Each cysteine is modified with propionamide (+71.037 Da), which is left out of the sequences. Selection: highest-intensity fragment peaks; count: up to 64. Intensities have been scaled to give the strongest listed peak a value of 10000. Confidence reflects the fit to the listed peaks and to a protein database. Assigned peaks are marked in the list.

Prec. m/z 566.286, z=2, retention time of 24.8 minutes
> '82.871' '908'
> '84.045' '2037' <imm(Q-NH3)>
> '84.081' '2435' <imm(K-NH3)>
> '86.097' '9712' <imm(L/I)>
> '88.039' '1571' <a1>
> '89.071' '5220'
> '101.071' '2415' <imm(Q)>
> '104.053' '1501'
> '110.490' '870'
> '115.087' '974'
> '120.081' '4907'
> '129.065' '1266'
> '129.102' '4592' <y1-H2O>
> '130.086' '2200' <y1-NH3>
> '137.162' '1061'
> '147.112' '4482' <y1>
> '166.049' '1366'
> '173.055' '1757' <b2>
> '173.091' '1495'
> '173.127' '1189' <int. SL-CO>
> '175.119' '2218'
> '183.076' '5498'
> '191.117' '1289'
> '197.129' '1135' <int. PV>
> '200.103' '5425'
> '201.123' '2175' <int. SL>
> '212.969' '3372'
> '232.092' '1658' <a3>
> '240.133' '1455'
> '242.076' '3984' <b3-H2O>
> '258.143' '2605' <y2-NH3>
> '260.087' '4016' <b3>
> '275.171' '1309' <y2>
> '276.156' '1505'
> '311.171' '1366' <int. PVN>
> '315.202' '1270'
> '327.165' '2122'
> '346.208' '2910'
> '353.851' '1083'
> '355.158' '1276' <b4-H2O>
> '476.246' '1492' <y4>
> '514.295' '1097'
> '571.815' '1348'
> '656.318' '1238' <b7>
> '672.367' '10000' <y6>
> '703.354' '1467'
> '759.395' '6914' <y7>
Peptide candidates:
1) DGSLSPVNSQK (99%)
Chemical formula: C46H78N14O19; Explained intensity: 58%; Backbone bonds with an ion: 7 of 10; Protein: HECT-type E3 ubiquitin transferase (HECW1, F1N0L0); Stretches of unproven order: D1-G2, P6-V7, N8-S9

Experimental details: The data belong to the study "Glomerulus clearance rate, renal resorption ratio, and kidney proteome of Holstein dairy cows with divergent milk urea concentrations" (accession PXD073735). Sample origin: Bos taurus. The sample: strain: German Holstein; material: kidney cortex and medulla; medium: total mixed ration, 15% crude protein. Enzyme used for proteolysis: trypsin. Spectrometer: Q Exactive HF.